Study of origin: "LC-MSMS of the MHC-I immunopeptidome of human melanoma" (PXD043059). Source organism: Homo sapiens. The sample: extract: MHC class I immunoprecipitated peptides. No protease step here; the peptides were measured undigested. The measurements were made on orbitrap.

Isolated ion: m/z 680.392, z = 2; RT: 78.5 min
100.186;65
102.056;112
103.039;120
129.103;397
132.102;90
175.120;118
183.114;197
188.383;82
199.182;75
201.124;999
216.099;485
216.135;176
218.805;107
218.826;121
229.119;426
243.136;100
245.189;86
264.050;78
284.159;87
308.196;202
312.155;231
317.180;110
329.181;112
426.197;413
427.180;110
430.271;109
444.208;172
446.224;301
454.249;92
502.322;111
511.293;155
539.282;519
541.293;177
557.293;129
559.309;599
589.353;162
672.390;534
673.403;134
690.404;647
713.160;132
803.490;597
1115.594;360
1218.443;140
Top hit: EVTNIITSKELL
Confidence in the match: 0.99
Formula: C60H106N14O21; Calculated mass: 1358.7657 Da; Bond coverage: 8 of 11; Organism: Homo sapiens; Neutral mass: 1358.769 Da; Order not fixed by the main ion series: E1-V2, T3-N4, K9-E10
Assigned peaks: a2 = 201.124 | y6 = 690.404 | y7 = 803.490 | y6-H2O = 672.390 | b5-H2O = 539.282 | int. TN = 216.099 | b2 = 229.119 | b4-H2O = 426.197 | b10 = 1115.594 | int. TSKE = 446.224 | b3-H2O = 312.155 | int. SK = 216.135 | b4 = 444.208 | y5 = 589.353 | b5 = 557.293 | a1 = 102.056 | int. TNI = 329.181 | y4 = 502.322 | b4-NH3 = 427.180 | int. TSK = 317.180 | int. EL = 243.136 | y1 = 132.102 | y2 = 245.189